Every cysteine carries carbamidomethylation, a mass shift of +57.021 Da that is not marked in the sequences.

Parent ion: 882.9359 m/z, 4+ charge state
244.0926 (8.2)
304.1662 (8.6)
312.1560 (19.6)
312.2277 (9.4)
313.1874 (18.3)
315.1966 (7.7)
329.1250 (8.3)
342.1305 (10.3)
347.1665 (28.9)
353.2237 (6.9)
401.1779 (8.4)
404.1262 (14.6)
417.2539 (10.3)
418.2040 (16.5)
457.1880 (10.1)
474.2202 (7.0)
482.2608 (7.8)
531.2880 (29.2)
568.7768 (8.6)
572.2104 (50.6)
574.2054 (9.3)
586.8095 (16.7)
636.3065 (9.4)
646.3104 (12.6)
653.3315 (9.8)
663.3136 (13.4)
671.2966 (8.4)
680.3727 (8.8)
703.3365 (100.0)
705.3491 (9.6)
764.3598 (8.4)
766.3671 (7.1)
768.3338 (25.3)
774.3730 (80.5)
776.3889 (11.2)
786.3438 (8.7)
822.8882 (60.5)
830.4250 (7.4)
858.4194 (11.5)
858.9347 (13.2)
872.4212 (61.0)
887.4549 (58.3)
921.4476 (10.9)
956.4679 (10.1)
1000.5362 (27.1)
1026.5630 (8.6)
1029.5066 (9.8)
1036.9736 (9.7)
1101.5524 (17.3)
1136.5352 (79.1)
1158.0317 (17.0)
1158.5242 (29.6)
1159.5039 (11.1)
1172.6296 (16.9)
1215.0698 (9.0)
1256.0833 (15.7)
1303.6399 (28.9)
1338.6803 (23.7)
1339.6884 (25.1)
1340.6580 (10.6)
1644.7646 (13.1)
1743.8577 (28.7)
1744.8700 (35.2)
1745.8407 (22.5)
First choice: ILSDLHIEHNMPEDVPACGADLTILAGDIAN[+0.9840]GR - 85%; anything else - 15%
Elemental formula: C150H242N42O52S2
Calculated mass: 3527.7025 Da
Mass error: +3.4 ppm
Intensity explained: 57%
Cleavages seen: 14 of 32
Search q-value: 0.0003
Protein: Metallophosphoesterase (Rmet_0638, Q1LQQ2)
Taxon: Cupriavidus metallidurans
Precursor neutral mass: 3527.714 Da
Residues the ladder does not order: I1-N10, P12-D14, P16-A17, C18-D21, L22-T23, N31-R33
What each peak is: 347.17 -> y(3), 418.20 -> y(4), 531.29 -> y(5), 646.31 -> y(6), 703.34 -> y(7), 774.37 -> y(8), 887.45 -> y(9), 1000.54 -> y(10), 586.81 -> b(10)^2, 1303.64 -> b(11), 1644.76 -> b(14), 822.89 -> b(14)^2, 872.42 -> b(15)^2, 956.47 -> b(17)^2, 1158.03 -> b(21)^2, 401.18 -> y(4)-NH3, 1256.08 -> b(23)-H2O^2, 244.09 -> GAD internal, 312.16 -> DVP internal, 329.13 -> PAC internal, 342.13 -> PED internal, 404.13 -> CGAD internal, 457.19 -> PACGA internal, 572.21 -> PACGAD internal, 1158.52 -> b(21)^2 iso1

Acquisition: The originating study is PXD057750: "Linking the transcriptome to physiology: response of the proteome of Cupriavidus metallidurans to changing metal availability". Species sampled: Cupriavidus metallidurans CH34. Experimental condition: medium: Tris-buffered mineral salt medium with sodium gluconate. Peptides were generated by digestion with trypsin. MS/MS on Orbitrap Exploris 480, fragmentation by HCD.